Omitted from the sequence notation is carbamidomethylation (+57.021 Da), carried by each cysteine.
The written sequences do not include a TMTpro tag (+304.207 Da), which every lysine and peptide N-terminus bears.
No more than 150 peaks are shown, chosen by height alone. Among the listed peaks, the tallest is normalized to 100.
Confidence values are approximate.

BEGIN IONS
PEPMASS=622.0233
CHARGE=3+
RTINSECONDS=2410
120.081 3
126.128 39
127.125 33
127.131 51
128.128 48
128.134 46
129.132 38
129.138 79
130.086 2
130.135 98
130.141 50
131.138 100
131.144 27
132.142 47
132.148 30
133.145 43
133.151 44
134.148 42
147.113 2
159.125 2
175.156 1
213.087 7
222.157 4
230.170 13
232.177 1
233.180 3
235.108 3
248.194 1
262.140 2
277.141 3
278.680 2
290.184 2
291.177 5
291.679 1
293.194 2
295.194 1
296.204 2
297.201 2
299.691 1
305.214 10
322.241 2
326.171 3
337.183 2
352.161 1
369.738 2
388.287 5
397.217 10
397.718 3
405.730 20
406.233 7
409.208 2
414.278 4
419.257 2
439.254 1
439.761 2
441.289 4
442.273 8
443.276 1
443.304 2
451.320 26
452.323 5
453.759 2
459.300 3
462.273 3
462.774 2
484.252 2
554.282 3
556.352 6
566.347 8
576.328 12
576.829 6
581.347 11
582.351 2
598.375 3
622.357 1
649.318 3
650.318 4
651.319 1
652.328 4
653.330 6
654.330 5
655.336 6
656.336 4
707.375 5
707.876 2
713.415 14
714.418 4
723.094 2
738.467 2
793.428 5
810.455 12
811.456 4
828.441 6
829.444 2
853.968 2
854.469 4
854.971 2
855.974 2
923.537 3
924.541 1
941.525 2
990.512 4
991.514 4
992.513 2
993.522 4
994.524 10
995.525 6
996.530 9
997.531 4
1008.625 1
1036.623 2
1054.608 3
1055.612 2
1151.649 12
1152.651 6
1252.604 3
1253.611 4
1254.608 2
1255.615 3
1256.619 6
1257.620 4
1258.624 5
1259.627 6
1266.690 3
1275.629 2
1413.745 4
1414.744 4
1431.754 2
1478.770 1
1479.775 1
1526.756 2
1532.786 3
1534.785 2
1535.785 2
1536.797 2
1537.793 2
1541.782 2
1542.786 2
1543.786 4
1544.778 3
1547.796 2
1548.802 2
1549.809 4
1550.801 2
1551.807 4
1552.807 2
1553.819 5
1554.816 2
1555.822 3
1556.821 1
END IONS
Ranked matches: {"HRPDLIDFDK": "99%"}
Molecular formula: C72[13C]14H136N18[15N]4O23
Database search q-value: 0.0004
Order not shown by the fragments: P3-D4
Marked peaks: 451.32 y1 +K, 566.35 y2 +D, 713.42 y3 +F, 828.44 y4 +D, 941.53 y5 +I, 1054.61 y6 +L, 1266.69 y8 +PD, 442.27 b1 +H, 598.38 b2 +R, 299.69 b2(2+), 810.46 b4 +PD, 405.73 b4(2+), 923.54 b5 +L, 462.27 b5(2+), 1036.62 b6 +I, 1151.65 b7 +D, 576.33 b7(2+), 1413.75 b9 +FD, 707.38 b9(2+), 581.35 b2-NH3, 291.18 b2-NH3(2+), 793.43 b4-NH3, 397.22 b4-NH3(2+), 453.76 b5-NH3(2+), 414.28 a1, 1008.63 a6, 213.09 internal PD, 326.17 internal PDL, 439.25 internal PDLI, 554.28 internal PDLID, 120.08 imm F, 305.21 intact tag, 126.13 reporter, 127.13 reporter, 127.13 reporter, 128.13 reporter, 128.13 reporter, 129.13 reporter, 129.14 reporter, 130.14 reporter, 130.14 reporter, 131.14 reporter, 131.14 reporter, 132.14 reporter, 132.15 reporter, 133.15 reporter, 133.15 reporter, 134.15 reporter, 291.68 b2-NH3(2+) isotope, 397.72 b4-NH3(2+) isotope, 406.23 b4(2+) isotope, 443.28 b1 isotope, 452.32 y1 isotope, 462.77 b5(2+) isotope, 576.83 b7(2+) isotope, 582.35 b2-NH3 isotope, 707.88 b9(2+) isotope, 714.42 y3 isotope, 811.46 b4 isotope, 829.44 y4 isotope, 924.54 b5 isotope, 1055.61 y6 isotope, 1152.65 b7 isotope, 1414.74 b9 isotope

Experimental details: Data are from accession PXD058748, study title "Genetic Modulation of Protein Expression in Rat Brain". Material from Rattus norvegicus was analysed. Recorded for this sample: material: whole brain. Cleavage enzyme: trypsin. Mass spectrometer: Orbitrap Fusion. Fragmentation method: HCD.